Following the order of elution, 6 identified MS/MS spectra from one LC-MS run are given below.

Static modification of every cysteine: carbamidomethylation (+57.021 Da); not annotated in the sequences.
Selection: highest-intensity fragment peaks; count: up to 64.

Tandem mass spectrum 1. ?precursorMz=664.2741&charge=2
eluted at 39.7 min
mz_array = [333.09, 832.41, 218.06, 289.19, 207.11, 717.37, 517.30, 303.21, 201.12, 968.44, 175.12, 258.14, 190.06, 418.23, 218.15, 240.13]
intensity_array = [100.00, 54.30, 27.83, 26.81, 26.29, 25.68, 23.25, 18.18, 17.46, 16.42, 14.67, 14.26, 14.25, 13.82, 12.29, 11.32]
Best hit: CGDYDAEVEAAK, very high, 99%
Mass error: -4.6 ppm
Intensity explained: 76%
Bonds covered: 8 of 11
Protein match: Spermidine synthase (THAPSDRAFT_21371, B8BUZ5)
Annotated peaks:
  218.15 y_2+
  289.19 y_3+
  418.23 y_4+
  517.30 y_5+
  717.37 y_7+
  832.41 y_8+
  218.06 b_2+
  333.09 b_3+
  201.12 y_2-NH3+
  190.06 a_2+

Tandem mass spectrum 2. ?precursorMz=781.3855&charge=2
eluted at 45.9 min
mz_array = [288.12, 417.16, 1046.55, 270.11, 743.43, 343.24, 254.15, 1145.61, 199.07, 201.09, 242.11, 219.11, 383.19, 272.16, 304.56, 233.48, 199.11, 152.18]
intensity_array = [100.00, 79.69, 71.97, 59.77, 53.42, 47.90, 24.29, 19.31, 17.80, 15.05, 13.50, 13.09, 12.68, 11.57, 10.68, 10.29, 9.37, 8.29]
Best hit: [Acetyl]-SSAEVDSTPTTTPVK, high, 90%
Mass error: +2.9 ppm
Intensity explained: 82%
Bonds covered: 5 of 14
Protein match: Silicon transporter (SIT2, Q0QVM7)
Annotated peaks:
  343.24 y_3+
  743.43 y_7+
  1046.55 y_10+
  1145.61 y_11+
  288.12 b_3+
  417.16 b_4+
  199.07 b_2-H2O+
  270.11 b_3-H2O+
  199.11 internal TP
  201.09 internal AE

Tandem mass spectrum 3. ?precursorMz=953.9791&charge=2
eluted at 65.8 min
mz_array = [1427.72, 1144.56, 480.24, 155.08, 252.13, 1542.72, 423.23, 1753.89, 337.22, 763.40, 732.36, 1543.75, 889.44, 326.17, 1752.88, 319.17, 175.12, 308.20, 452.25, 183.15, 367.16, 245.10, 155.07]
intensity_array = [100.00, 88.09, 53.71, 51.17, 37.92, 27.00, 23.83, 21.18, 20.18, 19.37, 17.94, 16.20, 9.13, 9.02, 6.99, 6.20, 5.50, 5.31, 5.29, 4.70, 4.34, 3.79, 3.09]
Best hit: GPPIDPSVPVTDQVGEGSR, high, 90%
Mass error: +0.2 ppm
Intensity explained: 85%
Bonds covered: 8 of 18
Protein match: Uncharacterized protein (THAPSDRAFT_4819, B8C0D8)
Annotated peaks:
  175.12 y_1+
  319.17 y_3+
  732.36 y_7+
  1144.56 y_11+
  1427.72 y_14+
  1542.72 y_15+
  1752.88 y_17+
  155.08 b_2+
  252.13 b_3+
  480.24 b_5+
  763.40 b_8+
  452.25 a_5+
  308.20 internal PPI
  326.17 internal PID
  423.23 internal PPID

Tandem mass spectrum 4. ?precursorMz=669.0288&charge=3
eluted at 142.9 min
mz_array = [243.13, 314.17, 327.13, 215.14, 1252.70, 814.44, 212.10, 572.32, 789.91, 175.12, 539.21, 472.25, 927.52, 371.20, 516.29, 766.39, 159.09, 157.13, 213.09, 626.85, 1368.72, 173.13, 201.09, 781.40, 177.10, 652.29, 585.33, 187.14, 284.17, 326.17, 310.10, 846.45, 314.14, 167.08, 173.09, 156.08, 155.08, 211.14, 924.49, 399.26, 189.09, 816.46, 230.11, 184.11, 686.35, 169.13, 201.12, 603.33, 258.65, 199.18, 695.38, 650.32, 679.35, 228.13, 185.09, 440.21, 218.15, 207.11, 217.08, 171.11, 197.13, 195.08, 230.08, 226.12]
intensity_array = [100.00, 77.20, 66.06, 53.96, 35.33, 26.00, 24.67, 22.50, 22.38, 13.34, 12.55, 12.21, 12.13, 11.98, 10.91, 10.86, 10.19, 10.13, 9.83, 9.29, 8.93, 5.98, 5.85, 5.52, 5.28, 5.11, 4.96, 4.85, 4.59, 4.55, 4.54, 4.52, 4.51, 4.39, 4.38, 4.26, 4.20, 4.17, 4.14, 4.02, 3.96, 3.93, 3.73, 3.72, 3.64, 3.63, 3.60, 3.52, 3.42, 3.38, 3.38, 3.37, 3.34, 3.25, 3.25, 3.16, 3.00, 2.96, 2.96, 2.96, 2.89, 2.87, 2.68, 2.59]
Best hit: LEALPNDPDLLTQLTSHK, very high, 99%
Mass error: +5.9 ppm
Intensity explained: 75%
Bonds covered: 10 of 17
Protein match: Metalloprotease (ftsH, B8BVM2)
Annotated peaks:
  284.17 y_2+
  371.20 y_3+
  472.25 y_4+
  585.33 y_5+
  814.44 y_7+
  927.52 y_8+
  1252.70 y_11+
  626.85 y_11++
  789.91 y_14++
  846.45 y_15++
  243.13 b_2+
  314.17 b_3+
  177.10 y_3-H2O++
  695.38 y_6-H2O+
  781.40 y_14-NH3++
  215.14 a_2+
  173.09 internal EA-CO
  184.11 internal PN-CO
  185.09 internal DP-CO
  189.09 internal TS
  201.09 internal EA
  211.14 internal LP
  212.10 internal PN
  213.09 internal DP
  230.08 internal ND
  230.11 internal TQ
  326.17 internal PDL
  327.13 internal PND
  440.21 internal LPND
  539.21 internal PNDPD
  652.29 internal PNDPDL

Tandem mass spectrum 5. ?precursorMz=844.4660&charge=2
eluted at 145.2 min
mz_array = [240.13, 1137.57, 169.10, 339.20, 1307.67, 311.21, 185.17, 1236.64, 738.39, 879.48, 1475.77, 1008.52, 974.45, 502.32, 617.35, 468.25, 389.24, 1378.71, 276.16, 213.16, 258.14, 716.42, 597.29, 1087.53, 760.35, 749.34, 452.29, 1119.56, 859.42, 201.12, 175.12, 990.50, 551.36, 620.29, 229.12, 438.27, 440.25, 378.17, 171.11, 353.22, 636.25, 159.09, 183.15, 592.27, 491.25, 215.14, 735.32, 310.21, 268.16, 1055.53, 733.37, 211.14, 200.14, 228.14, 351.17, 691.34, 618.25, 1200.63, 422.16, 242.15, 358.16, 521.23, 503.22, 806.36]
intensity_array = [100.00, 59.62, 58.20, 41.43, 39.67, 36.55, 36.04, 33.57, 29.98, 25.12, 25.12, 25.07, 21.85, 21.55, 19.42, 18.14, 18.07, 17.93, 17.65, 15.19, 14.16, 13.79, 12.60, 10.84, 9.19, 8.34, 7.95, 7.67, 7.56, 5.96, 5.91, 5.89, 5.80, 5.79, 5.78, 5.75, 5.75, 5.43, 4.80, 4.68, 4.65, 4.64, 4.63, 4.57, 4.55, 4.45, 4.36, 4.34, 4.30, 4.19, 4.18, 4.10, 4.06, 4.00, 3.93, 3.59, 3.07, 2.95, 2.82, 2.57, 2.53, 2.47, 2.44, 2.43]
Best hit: VLPAAVEEYVDIIEK, very high, 99%
Mass error: +5.6 ppm
Intensity explained: 80%
Bonds covered: 12 of 14
Protein match: V-type h-ATPase subunit (THAPSDRAFT_29117, B8C6R8)
Annotated peaks:
  276.16 y_2+
  389.24 y_3+
  502.32 y_4+
  617.35 y_5+
  716.42 y_6+
  879.48 y_7+
  1008.52 y_8+
  1137.57 y_9+
  1236.64 y_10+
  1307.67 y_11+
  1378.71 y_12+
  1475.77 y_13+
  738.39 y_13++
  213.16 b_2+
  310.21 b_3+
  452.29 b_5+
  551.36 b_6+
  258.14 y_2-H2O+
  1119.56 y_9-H2O+
  185.17 a_2+
  169.10 internal PA
  171.11 internal AV
  183.15 internal LP-CO
  201.12 internal VE-CO
  211.14 internal LP
  229.12 internal VE
  240.13 internal PAA
  242.15 internal AAV
  339.20 internal PAAV
  353.22 internal LPAA
  358.16 internal VEE
  378.17 internal YVD
  422.16 internal EEY
  468.25 internal PAAVE
  491.25 internal YVDI
  521.23 internal VEEY
  597.29 internal PAAVEE

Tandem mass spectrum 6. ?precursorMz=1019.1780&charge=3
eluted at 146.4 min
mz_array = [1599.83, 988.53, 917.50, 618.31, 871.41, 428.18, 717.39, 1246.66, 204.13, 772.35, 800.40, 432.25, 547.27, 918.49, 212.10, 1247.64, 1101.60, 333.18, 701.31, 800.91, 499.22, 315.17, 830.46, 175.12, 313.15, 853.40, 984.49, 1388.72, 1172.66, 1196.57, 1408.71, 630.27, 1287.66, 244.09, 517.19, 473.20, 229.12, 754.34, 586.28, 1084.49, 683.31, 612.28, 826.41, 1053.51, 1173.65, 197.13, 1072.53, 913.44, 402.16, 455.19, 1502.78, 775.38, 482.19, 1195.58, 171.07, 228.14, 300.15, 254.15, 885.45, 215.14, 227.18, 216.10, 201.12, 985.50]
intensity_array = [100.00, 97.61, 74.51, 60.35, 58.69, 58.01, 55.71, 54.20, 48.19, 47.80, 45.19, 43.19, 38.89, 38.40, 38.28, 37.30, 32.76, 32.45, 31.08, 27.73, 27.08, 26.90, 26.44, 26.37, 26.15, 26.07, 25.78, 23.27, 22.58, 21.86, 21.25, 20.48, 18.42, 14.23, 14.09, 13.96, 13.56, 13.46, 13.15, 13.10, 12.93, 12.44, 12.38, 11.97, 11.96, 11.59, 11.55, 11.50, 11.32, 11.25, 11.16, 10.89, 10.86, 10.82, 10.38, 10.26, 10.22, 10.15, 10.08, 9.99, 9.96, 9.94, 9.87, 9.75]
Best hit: AGSADDIAAVISAAGGEPNTDAIASLVADVEGK, very high, 99%
Mass error: +4.2 ppm
Intensity explained: 75%
Bonds covered: 23 of 32
Protein match: Uncharacterized protein (THAPSDRAFT_23855, B8C7F9)
Annotated peaks:
  204.13 y_2+
  333.18 y_3+
  432.25 y_4+
  547.27 y_5+
  618.31 y_6+
  717.39 y_7+
  830.46 y_8+
  917.50 y_9+
  988.53 y_10+
  1101.60 y_11+
  1172.66 y_12+
  1287.66 y_13+
  1388.72 y_14+
  1502.78 y_15+
  1599.83 y_16+
  800.40 y_16++
  216.10 b_3+
  402.16 b_5+
  517.19 b_6+
  630.27 b_7+
  701.31 b_8+
  772.35 b_9+
  871.41 b_10+
  984.49 b_11+
  315.17 y_3-H2O+
  913.44 y_19-NH3++
  683.31 b_8-H2O+
  754.34 b_9-H2O+
  853.40 b_10-H2O+
  1053.51 b_12-H2O+
  1195.58 b_14-H2O+
  201.12 internal IS
  212.10 internal PN
  229.12 internal DI
  244.09 internal GGE
  300.15 internal DIA
  313.15 internal PNT
  428.18 internal PNTD
  499.22 internal PNTDA

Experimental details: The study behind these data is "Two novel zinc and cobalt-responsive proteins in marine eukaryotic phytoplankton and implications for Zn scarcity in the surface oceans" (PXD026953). The study asks how marine diatoms respond at the proteome level to scarce zinc and cobalt, and identifies two Zn/Co responsive proteins (ZCRP-A and ZCRP-B). In this dataset, Thalassiosira pseudonana cultures grown with added zinc (no cobalt) or with a range of added cobalt (no zinc) were analysed by label-free global proteomics. Conditions of this sample: organism: Thalassiosira pseudonana; strain: CCMP1335; material: whole cells; treatment: cobalt added (no zinc); time: log phase; medium: EDTA-buffered trace metal seawater medium. Proteins were proteolysed with trypsin. The experiment used Q Exactive as its mass spectrometer.